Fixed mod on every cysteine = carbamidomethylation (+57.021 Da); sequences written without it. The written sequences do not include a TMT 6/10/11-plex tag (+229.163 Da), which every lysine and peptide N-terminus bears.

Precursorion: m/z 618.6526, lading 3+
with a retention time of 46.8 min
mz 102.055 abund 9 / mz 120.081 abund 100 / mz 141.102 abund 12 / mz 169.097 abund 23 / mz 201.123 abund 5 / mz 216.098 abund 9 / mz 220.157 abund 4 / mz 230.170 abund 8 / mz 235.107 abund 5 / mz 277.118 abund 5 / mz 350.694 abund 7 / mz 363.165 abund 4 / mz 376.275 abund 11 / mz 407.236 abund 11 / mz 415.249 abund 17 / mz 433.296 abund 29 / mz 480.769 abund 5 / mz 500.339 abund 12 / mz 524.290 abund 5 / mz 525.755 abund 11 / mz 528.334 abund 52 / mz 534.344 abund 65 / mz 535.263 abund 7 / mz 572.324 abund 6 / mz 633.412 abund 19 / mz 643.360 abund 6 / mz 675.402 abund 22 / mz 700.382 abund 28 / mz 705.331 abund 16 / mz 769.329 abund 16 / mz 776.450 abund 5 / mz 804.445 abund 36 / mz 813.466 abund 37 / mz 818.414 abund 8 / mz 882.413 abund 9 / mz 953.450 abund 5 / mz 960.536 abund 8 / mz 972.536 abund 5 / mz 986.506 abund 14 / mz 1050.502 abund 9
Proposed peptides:
  ANIFEPALSM(ox)SWSR (99%)
Elemental formula: C80[13C]4H129N20[15N]O24S
Calculated monoisotopic mass: 1852.9345 Da
Precursor error: +0.8 ppm
Bonds covered: 8 of 13
Observed mass: 1852.936 Da
Annotation: Imm-E at 102.06, Imm-F at 120.08, internal PA-CO at 141.10, internal PA at 169.10, internal LS at 201.12, cleaved tag at 230.17, internal FE at 277.12, b2 at 415.25, a3 at 500.34, y9 2+ at 525.76, b3 at 528.33, y4 at 535.26, b4 at 675.40, y6-CH4SO at 705.33, y6 at 769.33, a5 at 776.45, b5 at 804.45, y7-CH4SO at 818.41, y7 at 882.41, y8 at 953.45, b7 at 972.54, y9-CH4SO at 986.51, y9 at 1050.50

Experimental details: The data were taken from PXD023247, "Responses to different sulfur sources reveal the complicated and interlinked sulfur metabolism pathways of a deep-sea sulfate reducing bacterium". Derived from Oceanidesulfovibrio marinus. Digested with trypsin. The peptide ions were fragmented by HCD; the mass spectrometer was Q Exactive Plus.